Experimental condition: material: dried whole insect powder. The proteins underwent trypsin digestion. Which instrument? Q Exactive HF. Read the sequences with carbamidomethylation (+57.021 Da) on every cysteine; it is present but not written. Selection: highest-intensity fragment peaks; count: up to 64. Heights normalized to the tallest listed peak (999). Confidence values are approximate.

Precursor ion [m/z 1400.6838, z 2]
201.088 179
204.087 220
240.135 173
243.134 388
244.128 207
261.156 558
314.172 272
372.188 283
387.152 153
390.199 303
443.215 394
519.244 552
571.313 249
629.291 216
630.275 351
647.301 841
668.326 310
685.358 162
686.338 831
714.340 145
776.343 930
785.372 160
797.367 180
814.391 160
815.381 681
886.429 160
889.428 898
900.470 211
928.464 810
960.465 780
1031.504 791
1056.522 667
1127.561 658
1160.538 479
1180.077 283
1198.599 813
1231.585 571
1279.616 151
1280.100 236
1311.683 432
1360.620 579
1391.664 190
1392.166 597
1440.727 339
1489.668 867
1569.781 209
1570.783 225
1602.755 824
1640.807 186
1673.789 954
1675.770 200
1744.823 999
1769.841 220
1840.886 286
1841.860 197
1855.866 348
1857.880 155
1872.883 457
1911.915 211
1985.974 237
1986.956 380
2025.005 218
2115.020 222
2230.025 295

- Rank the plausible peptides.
  LEAEKDELQAALEEAEAALEQEENK [0.99]

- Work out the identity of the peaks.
  261.156 y2; 390.199 y3; 519.244 y4; 647.301 y5; 776.343 y6; 889.428 y7; 960.465 y8; 1031.504 y9; 1160.538 y10; 1231.585 y11; 1360.620 y12; 1489.668 y13; 1602.755 y14; 1673.789 y15; 1744.823 y16; 1872.883 y17; 1985.974 y18; 2115.020 y19; 2230.025 y20; 1279.616 y23++; 243.134 b2; 314.172 b3; 443.215 b4; 571.313 b5; 686.338 b6; 815.381 b7; 928.464 b8; 1056.522 b9; 1127.561 b10; 1198.599 b11; 1311.683 b12; 1440.727 b13; 1569.781 b14; 1640.807 b15; 1769.841 b16; 1840.886 b17; 1911.915 b18; 2025.005 b19; 244.128 y2-NH3; 372.188 y3-H2O; 629.291 y5-H2O; 630.275 y5-NH3; 1855.866 y17-NH3; 668.326 b6-H2O; 797.367 b7-H2O; 900.470 a8; 1391.664 prec-H2O++; 1392.166 prec-NH3++; 201.088 internal EA; 387.152 internal EQE; 1570.783 b14 iso1

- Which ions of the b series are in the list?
  b2, b3, b4, b5, b6, b7, b8, b9, b10, b11, b12, b13, b14, b15, b16, b17, b18 and b19.

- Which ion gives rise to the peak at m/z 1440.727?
  m/z 1440.727 is b13: the first 13 residues (LEAEKDELQAALE), charge 1+.